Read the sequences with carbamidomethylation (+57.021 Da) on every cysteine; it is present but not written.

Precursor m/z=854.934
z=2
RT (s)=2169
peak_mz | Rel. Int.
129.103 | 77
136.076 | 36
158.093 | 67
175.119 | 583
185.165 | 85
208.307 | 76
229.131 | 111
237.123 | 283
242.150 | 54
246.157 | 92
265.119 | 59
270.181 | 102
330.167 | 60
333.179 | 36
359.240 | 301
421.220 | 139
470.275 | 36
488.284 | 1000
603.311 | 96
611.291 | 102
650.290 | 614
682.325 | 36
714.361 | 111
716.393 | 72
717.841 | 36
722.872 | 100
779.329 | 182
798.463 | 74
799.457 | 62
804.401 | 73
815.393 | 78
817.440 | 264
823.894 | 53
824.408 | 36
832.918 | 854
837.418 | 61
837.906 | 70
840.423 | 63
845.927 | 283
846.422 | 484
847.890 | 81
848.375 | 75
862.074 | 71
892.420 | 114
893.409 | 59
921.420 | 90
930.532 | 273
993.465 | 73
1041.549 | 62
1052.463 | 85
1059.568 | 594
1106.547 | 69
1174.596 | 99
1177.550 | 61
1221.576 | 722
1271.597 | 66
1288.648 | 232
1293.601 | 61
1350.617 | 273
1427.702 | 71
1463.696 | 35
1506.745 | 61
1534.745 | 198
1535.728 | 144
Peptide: TYRNDEITLDEIAR (prob. 0.99)
Modified residues: none | Calculated mass: 1707.8428 Da | Intensity explained: 75% | Bonds covered: 13 of 13 | Order not fixed by the main ion series: none
Ions assigned: 488.284 -> y4 | 1221.576 -> b10 | 650.290 -> b5 | 1059.568 -> y9 | 175.119 -> y1 | 846.422 -> p-NH3++ | 359.240 -> y3 | 237.123 -> a2 | 845.927 -> p-H2O++ | 1350.617 -> b11 | 930.532 -> y8 | 817.440 -> y7 | 1288.648 -> y11 | 1534.745 -> b13 | 779.329 -> b6 | 421.220 -> b3 | 892.420 -> b7 | 229.131 -> y2-NH3 | 714.361 -> y12-NH3++ | 611.291 -> b10++ | 722.872 -> y12++ | 1174.596 -> y10 | 603.311 -> y5 | 246.157 -> y2 | 804.401 -> y13++ | 993.465 -> b8 | 716.393 -> y6 | 1427.702 -> y12-NH3 | 1106.547 -> b9 | 158.093 -> y1-NH3 | 1041.549 -> y9-H2O | 1506.745 -> a13 | 330.167 -> internal TLD | 265.119 -> b2 | 136.076 -> Imm-Y | 470.275 -> y4-H2O | 1463.696 -> b12

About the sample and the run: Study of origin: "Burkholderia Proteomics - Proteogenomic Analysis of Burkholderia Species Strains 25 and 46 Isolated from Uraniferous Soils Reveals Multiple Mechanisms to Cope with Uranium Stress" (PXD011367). This one is from Burkholderia sp. H5.7(2011). Sample details: strain: SRS-46; genome: SAMN08567954; material: cells; treatment: untreated (no uranium); dose: 0 µM uranium; time: 1 day; medium: 4 M medium with 0.04% yeast extract. Enzyme: trypsin. Mass spectrometer used: Q Exactive.